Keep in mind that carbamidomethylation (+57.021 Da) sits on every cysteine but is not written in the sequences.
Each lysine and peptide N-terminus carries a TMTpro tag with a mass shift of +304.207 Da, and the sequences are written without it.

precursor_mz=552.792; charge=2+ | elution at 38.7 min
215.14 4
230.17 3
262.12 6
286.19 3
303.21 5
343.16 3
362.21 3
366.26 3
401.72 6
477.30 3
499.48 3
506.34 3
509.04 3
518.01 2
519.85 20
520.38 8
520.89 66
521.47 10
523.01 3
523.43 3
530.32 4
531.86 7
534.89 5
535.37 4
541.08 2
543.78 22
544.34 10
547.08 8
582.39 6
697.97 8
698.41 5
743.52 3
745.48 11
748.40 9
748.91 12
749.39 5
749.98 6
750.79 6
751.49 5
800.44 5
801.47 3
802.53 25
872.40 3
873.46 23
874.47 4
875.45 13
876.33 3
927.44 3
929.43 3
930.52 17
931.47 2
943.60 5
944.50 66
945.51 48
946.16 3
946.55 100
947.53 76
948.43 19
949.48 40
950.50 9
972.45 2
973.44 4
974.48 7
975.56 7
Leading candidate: GGYYGAGR
Estimated probability: 90%
Alternative assignments: -
Monoisotopic mass: 1103.5684 Da
Matched intensity: 17%
Bonds covered: 6 of 7
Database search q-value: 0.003
Protein match: Heterogeneous nuclear ribonucleoprotein H3 (HNRNPH3, P31942)
Residues: 122-129
Organism: Homo sapiens
Order taken from the database: G2-Y3
Peak assignments: 215.14 (y2-NH3); 286.19 (y3-NH3); 303.21 (y3); 362.21 (b1); 506.34 (y5-NH3); 523.43 (y5); 543.78 (parent-H2O++); 582.39 (b3); 743.52 (y7); 745.48 (b4); 802.53 (b5); 873.46 (b6); 874.47 (b6 isotope); 930.52 (b7); 931.47 (b7 isotope)

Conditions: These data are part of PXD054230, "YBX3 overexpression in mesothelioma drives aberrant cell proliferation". Sampled organism(s): Homo sapiens. Sample details: material: cultured cells; extract: OOPS interface (RNA-bound proteins); mixed conditions: mesothelioma patient-derived cell lines 7T, 8T, 13T and healthy primary control cells. Cleaved with trypsin. Measured on Orbitrap Fusion Lumos (CID). Fragment m/z values are accurate only to about 0.5.